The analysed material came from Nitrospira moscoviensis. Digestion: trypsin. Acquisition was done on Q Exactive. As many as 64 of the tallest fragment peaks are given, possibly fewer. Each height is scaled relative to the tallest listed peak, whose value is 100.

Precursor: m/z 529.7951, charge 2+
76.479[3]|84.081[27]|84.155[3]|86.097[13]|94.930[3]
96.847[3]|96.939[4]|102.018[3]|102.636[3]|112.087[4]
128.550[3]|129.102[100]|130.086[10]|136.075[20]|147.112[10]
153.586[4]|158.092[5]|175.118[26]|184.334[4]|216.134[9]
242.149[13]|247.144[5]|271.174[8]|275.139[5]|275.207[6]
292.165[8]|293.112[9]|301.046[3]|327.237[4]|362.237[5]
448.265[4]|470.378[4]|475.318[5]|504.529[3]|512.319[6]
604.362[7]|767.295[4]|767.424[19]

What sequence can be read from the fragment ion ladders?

The 2+ precursor ion, m/z 529.7951, has neutral mass 1057.576 Da.

With water plus a proton (19.018) as the starting point, the y ladder from the C-terminus reads:
y1 147.112: +128.094 = K
y2 275.207: +128.095 = K
y3 362.237: +87.030 = S
y4 475.318: +113.081 = L/I
y5 604.362: +129.044 = E
y6 767.424: +163.062 = Y
Between the last y ion and the whole peptide (MH+): 291.16 = a gap (could be K + Y, in either order)

Sequence with mass gaps: <291.16>YELSKK. Each L may be isoleucine.

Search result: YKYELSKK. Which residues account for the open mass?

291.16 = YK (calculated 291.158)
Total: 1057.581 Da calculated, 1057.576 Da from the precursor.

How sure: 99%
Annotation: y1 at 147.11, y2 at 275.21, y3 at 362.24, y4 at 475.32, y5 at 604.36, y6 at 767.42, y7++ at 448.27, b2 at 292.17, y1-H2O at 129.10, y1-NH3 at 130.09, b2-NH3 at 275.14, K-NH3 immonium at 84.08, L/I immonium at 86.10, Y immonium at 136.08